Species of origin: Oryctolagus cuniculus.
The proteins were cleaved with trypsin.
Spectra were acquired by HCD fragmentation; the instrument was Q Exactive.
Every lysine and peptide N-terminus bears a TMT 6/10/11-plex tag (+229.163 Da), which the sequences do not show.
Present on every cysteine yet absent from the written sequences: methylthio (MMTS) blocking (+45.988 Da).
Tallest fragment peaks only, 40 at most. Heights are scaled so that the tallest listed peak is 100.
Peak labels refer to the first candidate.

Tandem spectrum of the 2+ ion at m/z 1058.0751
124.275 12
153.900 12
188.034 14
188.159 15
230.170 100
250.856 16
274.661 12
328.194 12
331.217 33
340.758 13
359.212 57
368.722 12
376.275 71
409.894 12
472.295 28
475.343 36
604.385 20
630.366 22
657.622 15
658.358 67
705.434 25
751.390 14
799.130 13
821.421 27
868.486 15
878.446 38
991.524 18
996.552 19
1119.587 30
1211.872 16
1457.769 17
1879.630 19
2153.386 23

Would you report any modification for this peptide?
No modifications to list.

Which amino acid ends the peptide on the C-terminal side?
K = lysine.

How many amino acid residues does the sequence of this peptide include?
Length: 14 residues.

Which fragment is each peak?
| m/z | ion |
|---|---|
| 376.275 | y1 |
| 475.343 | y2 |
| 604.385 | y3 |
| 705.434 | y4 |
| 868.486 | y5 |
| 996.552 | y6 |
| 1457.769 | y10 |
| 359.212 | b1 |
| 472.295 | b2 |
| 658.358 | b4 |
| 821.421 | b5 |
| 878.446 | b6 |
| 991.524 | b7 |
| 1119.587 | b8 |
| 331.217 | a1 |
| 630.366 | a4 |
| 230.170 | intact tag |

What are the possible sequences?
ELGEYGLQQYTEVK
Estimated confidence: 99%
Also possible: none found